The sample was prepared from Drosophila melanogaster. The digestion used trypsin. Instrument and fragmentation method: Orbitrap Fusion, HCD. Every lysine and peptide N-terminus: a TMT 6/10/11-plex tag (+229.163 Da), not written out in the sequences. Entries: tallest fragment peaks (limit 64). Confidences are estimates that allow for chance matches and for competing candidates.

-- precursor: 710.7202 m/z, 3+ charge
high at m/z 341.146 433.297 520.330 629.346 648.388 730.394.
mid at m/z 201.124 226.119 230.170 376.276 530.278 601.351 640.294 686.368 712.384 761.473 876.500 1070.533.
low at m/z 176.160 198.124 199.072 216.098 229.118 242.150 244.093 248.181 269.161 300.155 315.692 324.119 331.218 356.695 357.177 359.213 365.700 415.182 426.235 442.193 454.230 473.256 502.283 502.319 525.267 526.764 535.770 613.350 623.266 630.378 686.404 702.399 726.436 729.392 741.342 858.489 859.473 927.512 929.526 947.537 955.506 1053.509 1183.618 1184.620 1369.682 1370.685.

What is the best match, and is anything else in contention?
ENGVTPQDLADLQSGK
Confidence: 0.99
Other possibilities: none found

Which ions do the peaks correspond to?
| m/z | ion |
|---|---|
| 198.124 | int. PQ-CO |
| 201.124 | int. VT |
| 216.098 | int. QS |
| 226.119 | int. PQ |
| 229.118 | int. DL |
| 230.170 | whole tag |
| 242.150 | int. LQ |
| 244.093 | int. QD |
| 300.155 | int. DLA |
| 315.692 | y4-H2O++ |
| 331.218 | a1 |
| 341.146 | int. PQD |
| 357.177 | int. QDL |
| 359.213 | b1 |
| 376.276 | y1 |
| 415.182 | int. DLAD |
| 426.235 | int. VTPQ |
| 433.297 | y2 |
| 442.193 | int. TPQD |
| 454.230 | int. PQDL |
| 473.256 | b2 |
| 502.283 | a3 |
| 502.319 | y3-H2O |
| 520.330 | y3 |
| 525.267 | int. PQDLA |
| 530.278 | b3 |
| 601.351 | a4 |
| 629.346 | b4 |
| 630.378 | y4-H2O |
| 640.294 | int. PQDLAD |
| 648.388 | y4 |
| 702.399 | a5 |
| 712.384 | b5-H2O |
| 730.394 | b5 |
| 761.473 | y5 |
| 858.489 | y6-H2O |
| 859.473 | y6-NH3 |
| 876.500 | y6 |
| 927.512 | a7 |
| 929.526 | y7-H2O |
| 947.537 | y7 |
| 955.506 | b7 |
| 1053.509 | b8-NH3 |
| 1070.533 | b8 |
| 1183.618 | b9 |
| 1184.620 | b9 M+1 |
| 1369.682 | b11 |
| 1370.685 | b11 M+1 |

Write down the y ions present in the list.
y1, y2, y3, y4, y5, y6 and y7.

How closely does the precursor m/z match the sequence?
The m/z should be 710.7196 in theory, so the error is +0.8 ppm.